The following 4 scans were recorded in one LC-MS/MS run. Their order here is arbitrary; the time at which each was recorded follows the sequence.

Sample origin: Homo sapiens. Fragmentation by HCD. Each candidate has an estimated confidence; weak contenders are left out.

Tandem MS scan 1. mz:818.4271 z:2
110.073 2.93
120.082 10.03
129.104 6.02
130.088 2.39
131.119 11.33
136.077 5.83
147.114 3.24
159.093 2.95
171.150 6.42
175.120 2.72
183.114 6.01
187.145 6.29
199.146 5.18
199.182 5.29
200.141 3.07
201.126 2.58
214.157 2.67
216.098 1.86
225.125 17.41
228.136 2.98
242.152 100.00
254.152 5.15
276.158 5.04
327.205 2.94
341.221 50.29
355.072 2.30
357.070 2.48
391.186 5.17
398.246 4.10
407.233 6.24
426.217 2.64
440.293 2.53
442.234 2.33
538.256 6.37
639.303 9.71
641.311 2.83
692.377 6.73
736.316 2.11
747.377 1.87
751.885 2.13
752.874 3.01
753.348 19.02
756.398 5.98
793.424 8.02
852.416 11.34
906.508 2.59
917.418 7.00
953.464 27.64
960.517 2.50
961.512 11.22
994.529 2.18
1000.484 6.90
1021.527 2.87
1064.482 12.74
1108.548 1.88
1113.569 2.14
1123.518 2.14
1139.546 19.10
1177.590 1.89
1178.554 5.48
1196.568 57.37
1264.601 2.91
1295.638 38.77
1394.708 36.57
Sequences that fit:
* IQVVGWTVNTFDEK (prob. 0.99)
Peaks accounted for: 120.08 = imm(F), 129.10 = y1-H2O, 130.09 = y1-NH3, 147.11 = y1, 159.09 = imm(W), 171.15 = int. VV-CO, 183.11 = int. TV-H2O, 199.15 = int. VV, 200.14 = int. QV-CO, 201.13 = int. TV, 214.16 = a2, 216.10 = int. NT, 225.13 = b2-NH3, 228.14 = int. QV, 242.15 = b2, 276.16 = y2, 327.21 = int. QVV, 341.22 = b3, 391.19 = y3, 440.29 = b4, 538.26 = y4, 639.30 = y5, 736.32 = y6-NH3, 753.35 = y6, 852.42 = y7, 953.46 = y8, 1139.55 = y9, 1178.55 = y10-H2O, 1196.57 = y10, 1295.64 = y11, 1394.71 = y12
tR = 53.8 min

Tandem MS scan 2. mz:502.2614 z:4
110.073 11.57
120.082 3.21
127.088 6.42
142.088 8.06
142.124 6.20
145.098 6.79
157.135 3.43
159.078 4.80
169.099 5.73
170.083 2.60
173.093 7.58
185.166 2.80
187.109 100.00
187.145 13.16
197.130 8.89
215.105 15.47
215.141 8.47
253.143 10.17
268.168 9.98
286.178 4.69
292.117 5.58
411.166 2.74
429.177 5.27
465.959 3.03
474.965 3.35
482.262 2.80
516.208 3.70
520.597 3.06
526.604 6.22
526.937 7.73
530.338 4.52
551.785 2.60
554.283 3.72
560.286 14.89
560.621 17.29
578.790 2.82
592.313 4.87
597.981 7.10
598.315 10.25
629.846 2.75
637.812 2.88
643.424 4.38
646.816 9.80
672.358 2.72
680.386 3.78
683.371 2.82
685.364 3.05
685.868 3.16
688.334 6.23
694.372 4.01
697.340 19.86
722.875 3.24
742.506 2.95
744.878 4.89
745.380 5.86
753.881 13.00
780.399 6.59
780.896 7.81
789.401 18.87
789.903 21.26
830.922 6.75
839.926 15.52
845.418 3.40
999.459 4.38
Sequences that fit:
* DVITALTHRPWSLSHTGD (prob. 0.99)
Peaks accounted for: 110.07 = imm(H), 145.10 = int. TA-CO, 159.08 = int. TG, 173.09 = int. TA, 187.11 = a2, 187.15 = int. IT-CO, 197.13 = int. IT-H2O, 215.11 = b2, 215.14 = int. IT, 268.17 = int. ITA-H2O, 286.18 = int. ITA, 292.12 = y3, 411.17 = y4-H2O, 429.18 = y4, 482.26 = b5-H2O, 516.21 = y5, 526.60 = y14 3+, 526.94 = y14 3+ isotope, 560.29 = y15 3+, 560.62 = y15 3+ isotope, 597.98 = y16 3+, 598.32 = y16 3+ isotope, 637.81 = y11-H2O 2+, 646.82 = y11 2+, 688.33 = y12-H2O 2+, 697.34 = y12 2+, 744.88 = y13-H2O 2+, 745.38 = y13-H2O 2+ isotope, 753.88 = y13 2+, 780.40 = y14-H2O 2+, 780.90 = y14-H2O 2+ isotope, 789.40 = y14 2+, 789.90 = y14 2+ isotope, 830.92 = y15-H2O 2+, 839.93 = y15 2+, 999.46 = y9
tR = 52.2 min

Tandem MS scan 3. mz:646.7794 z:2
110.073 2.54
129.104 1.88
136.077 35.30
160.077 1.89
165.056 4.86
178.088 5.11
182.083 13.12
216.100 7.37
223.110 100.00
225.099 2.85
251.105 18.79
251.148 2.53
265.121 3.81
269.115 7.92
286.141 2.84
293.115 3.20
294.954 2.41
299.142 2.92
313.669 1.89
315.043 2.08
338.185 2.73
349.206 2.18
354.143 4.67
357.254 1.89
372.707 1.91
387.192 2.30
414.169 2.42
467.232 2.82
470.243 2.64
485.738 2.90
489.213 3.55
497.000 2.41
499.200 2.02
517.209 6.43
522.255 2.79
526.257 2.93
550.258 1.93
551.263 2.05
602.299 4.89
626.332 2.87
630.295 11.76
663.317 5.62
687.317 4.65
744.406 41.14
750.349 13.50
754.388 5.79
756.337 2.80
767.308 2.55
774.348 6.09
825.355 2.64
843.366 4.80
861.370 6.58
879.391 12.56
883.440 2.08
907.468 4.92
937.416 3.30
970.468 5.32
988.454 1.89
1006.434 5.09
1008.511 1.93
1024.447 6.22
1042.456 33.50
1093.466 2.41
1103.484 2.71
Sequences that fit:
* SYYESHLGSSY (prob. 0.99)
Peaks accounted for: 110.07 = imm(H), 136.08 = imm(Y), 182.08 = y1, 223.11 = a2, 225.10 = int. SH, 251.11 = b2, 265.12 = int. YE-CO, 269.12 = y2, 293.12 = int. YE, 338.19 = int. SHL, 354.14 = int. ESH, 414.17 = b3, 467.23 = int. ESHL, 517.21 = int. YESH, 526.26 = y5, 663.32 = y6, 750.35 = y7, 767.31 = b6, 879.39 = y8, 937.42 = b8, 1006.43 = b9-H2O, 1024.45 = b9, 1042.46 = y9, 1093.47 = b10-H2O
tR = 37.4 min

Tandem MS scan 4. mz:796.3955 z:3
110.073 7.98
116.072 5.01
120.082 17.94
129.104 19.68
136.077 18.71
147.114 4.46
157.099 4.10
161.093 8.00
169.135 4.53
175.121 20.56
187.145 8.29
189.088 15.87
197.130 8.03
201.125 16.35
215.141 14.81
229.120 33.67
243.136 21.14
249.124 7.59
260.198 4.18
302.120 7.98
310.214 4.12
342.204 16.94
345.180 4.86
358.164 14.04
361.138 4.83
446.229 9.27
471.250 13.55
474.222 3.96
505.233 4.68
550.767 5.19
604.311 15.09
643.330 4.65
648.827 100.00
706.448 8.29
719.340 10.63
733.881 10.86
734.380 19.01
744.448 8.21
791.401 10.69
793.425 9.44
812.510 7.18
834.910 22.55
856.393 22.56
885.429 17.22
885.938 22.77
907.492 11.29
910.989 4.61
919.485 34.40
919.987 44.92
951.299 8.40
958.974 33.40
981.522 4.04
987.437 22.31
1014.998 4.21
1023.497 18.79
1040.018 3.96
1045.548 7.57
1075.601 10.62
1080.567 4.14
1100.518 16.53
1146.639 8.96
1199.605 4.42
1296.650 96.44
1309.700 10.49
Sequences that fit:
* LDIEFTSDGIPVLMHDNTVDR (prob. 0.99)
Peaks accounted for: 110.07 = imm(H), 120.08 = imm(F), 161.09 = int. TS-CO, 169.14 = int. PV-CO, 175.12 = y1, 189.09 = int. TS, 197.13 = int. PV, 201.13 = a2, 215.14 = int. IE-CO, 229.12 = b2, 243.14 = int. IE, 249.12 = int. FT, 310.21 = int. IPV, 342.20 = b3, 358.16 = int. DIE, 361.14 = int. TSDG, 471.25 = b4, 505.23 = int. DIEF, 550.77 = y9 2+, 604.31 = y5, 648.83 = y11 2+, 719.34 = y6, 733.88 = y13 2+, 734.38 = y13 2+ isotope, 791.40 = y14 2+, 834.91 = y15 2+, 856.39 = y7, 885.43 = y16 2+, 885.94 = y16 2+ isotope, 958.97 = y17 2+, 987.44 = y8, 1023.50 = y18 2+, 1100.52 = y9, 1199.61 = y10, 1296.65 = y11
tR = 57.3 min